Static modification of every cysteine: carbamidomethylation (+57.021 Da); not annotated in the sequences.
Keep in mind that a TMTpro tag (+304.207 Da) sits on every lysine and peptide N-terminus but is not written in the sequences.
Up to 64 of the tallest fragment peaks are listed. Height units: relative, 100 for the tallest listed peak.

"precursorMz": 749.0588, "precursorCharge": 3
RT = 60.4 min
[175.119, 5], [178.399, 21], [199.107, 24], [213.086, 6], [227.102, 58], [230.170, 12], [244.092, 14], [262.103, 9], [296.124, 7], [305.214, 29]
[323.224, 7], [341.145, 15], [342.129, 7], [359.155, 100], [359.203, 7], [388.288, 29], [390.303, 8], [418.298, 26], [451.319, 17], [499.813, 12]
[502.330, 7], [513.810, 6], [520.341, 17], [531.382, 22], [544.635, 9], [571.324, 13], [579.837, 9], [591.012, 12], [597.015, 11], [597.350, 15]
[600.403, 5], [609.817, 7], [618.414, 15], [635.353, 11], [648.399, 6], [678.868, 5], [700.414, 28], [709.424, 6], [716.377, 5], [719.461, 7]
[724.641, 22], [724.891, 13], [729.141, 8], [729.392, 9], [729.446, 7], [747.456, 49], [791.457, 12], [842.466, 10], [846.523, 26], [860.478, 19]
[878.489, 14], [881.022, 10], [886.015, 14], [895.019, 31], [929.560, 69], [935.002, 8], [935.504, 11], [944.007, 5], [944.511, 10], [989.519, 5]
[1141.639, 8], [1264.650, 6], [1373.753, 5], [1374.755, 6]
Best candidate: ILSEVT[Phospho]PDQSKPEN
Probability: 99%
Chemical formula: C82[13C]14H160N19[15N]4O35P; Calculated mass: 2244.1536 Da; Mass error: +0.4 ppm; Intensity explained: 65%; Cleavages seen: 10 of 13; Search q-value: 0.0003; Protein's organism: Homo sapiens; Neutral mass: 2244.155 Da
Peak annotations:
  359.155 y3
  929.560 b6-98
  227.102 internal PE
  747.456 b4
  895.019 b11-98^2
  305.214 tag ion
  418.298 b1
  846.523 b5
  199.107 internal PE-28
  531.382 b2
  860.478 y5-18
  520.341 internal SK
  618.414 b3
  341.145 y3-18
  878.489 y5
  244.092 y2-18
  791.457 y4
  935.504 b11-18^2+i
  944.511 b11^2+i
  262.103 y2
  1141.639 b8-98
  935.002 b11-18^2
  390.303 a1
  342.129 y3-17
  502.330 internal SK-18
  609.817 y8^2
  729.446 b4-18
  719.461 a4
  648.399 internal QSK
  213.086 internal PD
  944.007 b11^2
  989.519 y6-17
  600.403 b3-18

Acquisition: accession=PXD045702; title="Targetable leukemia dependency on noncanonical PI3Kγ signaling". The analysed material came from Homo sapiens. Conditions of this sample: extract: phosphopeptide enrichment (Fe-NTA). Digest: trypsin. Tandem mass spectra were obtained on Orbitrap Fusion Lumos by means of HCD fragmentation.